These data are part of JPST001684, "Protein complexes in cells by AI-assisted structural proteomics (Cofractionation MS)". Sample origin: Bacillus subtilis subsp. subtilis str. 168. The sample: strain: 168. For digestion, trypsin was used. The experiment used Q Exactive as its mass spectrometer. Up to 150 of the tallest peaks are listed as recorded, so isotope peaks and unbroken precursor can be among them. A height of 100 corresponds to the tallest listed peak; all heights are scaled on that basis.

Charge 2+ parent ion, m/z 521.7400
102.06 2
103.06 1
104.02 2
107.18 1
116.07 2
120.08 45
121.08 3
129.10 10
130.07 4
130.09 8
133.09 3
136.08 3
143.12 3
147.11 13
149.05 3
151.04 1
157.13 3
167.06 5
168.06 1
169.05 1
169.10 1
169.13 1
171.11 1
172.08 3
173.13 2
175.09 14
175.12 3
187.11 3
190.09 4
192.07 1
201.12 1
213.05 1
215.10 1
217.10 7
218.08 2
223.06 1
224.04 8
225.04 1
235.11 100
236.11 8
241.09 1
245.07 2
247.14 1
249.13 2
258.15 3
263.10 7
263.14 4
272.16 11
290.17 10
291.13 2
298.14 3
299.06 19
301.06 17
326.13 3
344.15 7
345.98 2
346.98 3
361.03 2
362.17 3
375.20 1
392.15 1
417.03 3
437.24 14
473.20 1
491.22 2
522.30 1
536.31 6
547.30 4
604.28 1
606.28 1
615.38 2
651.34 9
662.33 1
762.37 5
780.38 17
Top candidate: DFEDVFE[Methyl]K
ID confidence: 90%
Formula: C48H67N9O17 | Mass error: -0.0 ppm | Bond coverage: 6 of 7 | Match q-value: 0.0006 | Source protein: Glutamyl-tRNA(Gln) amidotransferase subunit A (gatA, O06491) | Residues: 388-395 | Order not fixed by the main ion series: D1-F2
Peak assignments:
147.11  y1
290.17  y2
437.24  y3
536.31  y4
651.34  y5
780.38  y6
263.10  b2
392.15  b3
129.10  y1-H2O
130.09  y1-NH3
272.16  y2-H2O
762.37  y6-H2O
235.11  a2
187.11  int. DV-CO
215.10  int. DV
247.14  int. VF
263.14  int. FE[Methyl]-CO
291.13  int. FE[Methyl]
326.13  int. EDV-H2O
344.15  int. EDV
362.17  int. DVF
491.22  int. FEDV
102.06  immonium E
120.08  immonium F
121.08  immonium F+i
236.11  a2+i